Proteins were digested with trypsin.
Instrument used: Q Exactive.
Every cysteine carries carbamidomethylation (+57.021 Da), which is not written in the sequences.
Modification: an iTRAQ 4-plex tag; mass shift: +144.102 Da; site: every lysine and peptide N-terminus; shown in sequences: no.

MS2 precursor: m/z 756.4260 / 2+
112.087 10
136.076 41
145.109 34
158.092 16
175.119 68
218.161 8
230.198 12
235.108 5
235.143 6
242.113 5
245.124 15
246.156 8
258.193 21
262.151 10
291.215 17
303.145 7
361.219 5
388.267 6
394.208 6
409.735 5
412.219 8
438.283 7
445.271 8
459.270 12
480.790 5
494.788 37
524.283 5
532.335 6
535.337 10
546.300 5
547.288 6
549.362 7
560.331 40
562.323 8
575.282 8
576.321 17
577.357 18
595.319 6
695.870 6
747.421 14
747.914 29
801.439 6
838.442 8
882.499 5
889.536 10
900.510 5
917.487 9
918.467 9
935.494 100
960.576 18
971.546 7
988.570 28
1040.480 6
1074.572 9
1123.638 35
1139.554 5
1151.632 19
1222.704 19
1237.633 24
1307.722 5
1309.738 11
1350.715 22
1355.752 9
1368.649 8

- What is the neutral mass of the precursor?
  1510.837 Da, calculated as (m/z − 1.00728) × 2.

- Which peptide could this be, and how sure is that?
  LYRPGSVAYVSR, 99%

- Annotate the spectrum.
  175.119: y1
262.151: y2
361.219: y3
524.283: y4
595.319: y5
838.442: y8
935.494: y9
546.300: y10++
258.193: b1
577.357: b3
409.735: b6++
459.270: b7++
988.570: b8
494.788: b8++
1151.632: b9
576.321: b9++
158.092: y1-NH3
245.124: y2-NH3
917.487: y9-H2O
918.467: y9-NH3
1074.572: y10-NH3
1237.633: y11-NH3
560.331: b3-NH3
801.439: b6-NH3
900.510: b7-NH3
971.546: b8-NH3
230.198: a1
549.362: a3
960.576: a8
1123.638: a9
747.421: parent-H2O++
747.914: parent-NH3++
235.108: internal AY
242.113: internal PGS
412.219: internal PGSVA
575.282: internal PGSVAY
112.087: immonium R-NH3
136.076: immonium Y
145.109: intact tag